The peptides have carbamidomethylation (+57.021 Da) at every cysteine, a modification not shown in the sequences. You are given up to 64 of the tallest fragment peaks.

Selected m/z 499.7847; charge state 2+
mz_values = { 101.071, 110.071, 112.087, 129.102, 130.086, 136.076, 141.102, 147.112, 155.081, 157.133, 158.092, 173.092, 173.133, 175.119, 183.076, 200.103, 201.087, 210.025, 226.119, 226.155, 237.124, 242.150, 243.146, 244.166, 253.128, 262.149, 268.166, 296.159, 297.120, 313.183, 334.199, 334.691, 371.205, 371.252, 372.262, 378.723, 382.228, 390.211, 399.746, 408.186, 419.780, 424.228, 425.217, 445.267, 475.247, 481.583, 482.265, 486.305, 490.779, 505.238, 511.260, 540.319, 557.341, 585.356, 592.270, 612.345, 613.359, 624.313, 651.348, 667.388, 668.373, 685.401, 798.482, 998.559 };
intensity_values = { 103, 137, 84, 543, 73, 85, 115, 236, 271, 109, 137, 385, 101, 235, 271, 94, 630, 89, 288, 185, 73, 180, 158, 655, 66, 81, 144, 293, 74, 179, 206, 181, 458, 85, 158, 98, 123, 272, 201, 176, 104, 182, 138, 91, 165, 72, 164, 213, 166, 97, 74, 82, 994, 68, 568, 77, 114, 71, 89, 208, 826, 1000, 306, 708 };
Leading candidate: EAIQANKPK (near certain)
Molecular formula: C43H75N13O14; Calculated mass: 997.5556 Da; Mass error: -0.8 ppm; Intensity explained: 59%
Fragment ions: 685.40 is y6 | 557.34 is y5 | 668.37 is y6-17 | 998.56 is precursor | 244.17 is y2 | 201.09 is b2 | 129.10 is y1-18 | 173.09 is a2 | 798.48 is y7 | 296.16 is b3-18 | 183.08 is b2-18 | 147.11 is y1 | 486.31 is y4 | 399.75 is y7^2 | 226.16 is y2-18 | 334.69 is y6-17^2 | 242.15 is int. IQ | 490.78 is precursor-18^2 | 372.26 is y3 | 243.15 is int. NK | 101.07 is immonium Q | 200.10 is int. QA | 540.32 is y5-17 | 130.09 is y1-17

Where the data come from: The sample was sourced from Mus musculus. Sample details: strain: EGFP-SSC cell line; material: spermatogonial stem cell lysate; treatment: H3S10ph peptide bait; time: 48 h differentiation co-culture; extract: biotin-streptavidin peptide pull-down, on-bead digest. Digest: trypsin. Mass spectrometer: Orbitrap Fusion Lumos. Where isotope peaks gave a fragment's charge, it was converted to its singly charged m/z.